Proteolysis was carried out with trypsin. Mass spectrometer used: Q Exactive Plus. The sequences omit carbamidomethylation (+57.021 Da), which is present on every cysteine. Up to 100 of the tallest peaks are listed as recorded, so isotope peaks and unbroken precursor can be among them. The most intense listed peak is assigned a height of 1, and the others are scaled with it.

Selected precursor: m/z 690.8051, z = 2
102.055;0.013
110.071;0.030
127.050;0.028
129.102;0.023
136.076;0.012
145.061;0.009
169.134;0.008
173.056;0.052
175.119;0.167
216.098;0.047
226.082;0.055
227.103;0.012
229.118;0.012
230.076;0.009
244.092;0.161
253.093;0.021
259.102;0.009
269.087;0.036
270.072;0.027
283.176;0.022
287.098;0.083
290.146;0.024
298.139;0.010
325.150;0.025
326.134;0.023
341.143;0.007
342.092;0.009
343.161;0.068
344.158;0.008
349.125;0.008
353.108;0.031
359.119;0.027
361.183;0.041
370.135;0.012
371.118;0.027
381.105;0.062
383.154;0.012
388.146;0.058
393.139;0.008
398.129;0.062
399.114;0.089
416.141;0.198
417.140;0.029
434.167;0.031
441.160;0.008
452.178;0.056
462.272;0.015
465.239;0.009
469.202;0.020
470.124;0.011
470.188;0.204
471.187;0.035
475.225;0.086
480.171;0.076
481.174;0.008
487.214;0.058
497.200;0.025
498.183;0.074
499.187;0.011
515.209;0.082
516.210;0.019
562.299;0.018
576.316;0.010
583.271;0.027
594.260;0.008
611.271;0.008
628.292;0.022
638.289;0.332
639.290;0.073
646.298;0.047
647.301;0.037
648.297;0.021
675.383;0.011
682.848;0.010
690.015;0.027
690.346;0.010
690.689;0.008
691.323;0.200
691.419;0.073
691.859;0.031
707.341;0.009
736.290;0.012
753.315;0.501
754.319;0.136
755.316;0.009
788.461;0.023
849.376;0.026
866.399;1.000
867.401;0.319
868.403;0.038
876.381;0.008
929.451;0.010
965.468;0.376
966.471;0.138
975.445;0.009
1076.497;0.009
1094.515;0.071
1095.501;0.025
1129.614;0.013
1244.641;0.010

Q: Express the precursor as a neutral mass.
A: 1379.596 Da, found by subtracting 1.00728 from the m/z and multiplying the difference by 2.

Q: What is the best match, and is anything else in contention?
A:
1. GDNEVIDYNGER	99%

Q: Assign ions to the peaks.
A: 102.055 -> immonium E | 136.076 -> immonium Y | 145.061 -> a(2) | 173.056 -> b(2) | 175.119 -> y(1) | 216.098 -> internal NE-CO | 226.082 -> internal NE-H2O | 229.118 -> internal EV | 230.076 -> internal DN | 244.092 -> internal NE | 259.102 -> a(3) | 269.087 -> b(3)-H2O | 270.072 -> b(3)-NH3 | 287.098 -> b(3) | 325.150 -> internal NEV-H2O | 343.161 -> internal NEV | 344.158 -> y(3)-NH3 | 359.119 -> internal DNE | 361.183 -> y(3) | 388.146 -> a(4) | 393.139 -> internal DYN | 398.129 -> b(4)-H2O | 399.114 -> b(4)-NH3 | 416.141 -> b(4) | 417.140 -> b(4) iso1 | 475.225 -> y(4) | 487.214 -> a(5) | 497.200 -> b(5)-H2O | 498.183 -> b(5)-NH3 | 499.187 -> b(5)-NH3 iso1 | 515.209 -> b(5) | 516.210 -> b(5) iso1 | 611.271 -> b(6)-NH3 | 628.292 -> b(6) | 638.289 -> y(5) | 639.290 -> y(5) iso1 | 736.290 -> y(6)-NH3 | 753.315 -> y(6) | 754.319 -> y(6) iso1 | 755.316 -> y(6) iso2 | 849.376 -> y(7)-NH3 | 866.399 -> y(7) | 867.401 -> y(7) iso1 | 868.403 -> y(7) iso2 | 965.468 -> y(8) | 966.471 -> y(8) iso1 | 1076.497 -> y(9)-H2O | 1094.515 -> y(9)

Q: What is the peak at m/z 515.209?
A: Peak m/z 515.209 -> b(5): the first 5 residues (GDNEV), charge 1+.

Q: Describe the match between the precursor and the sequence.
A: Theoretical m/z 690.8049; mass error +0.2 ppm.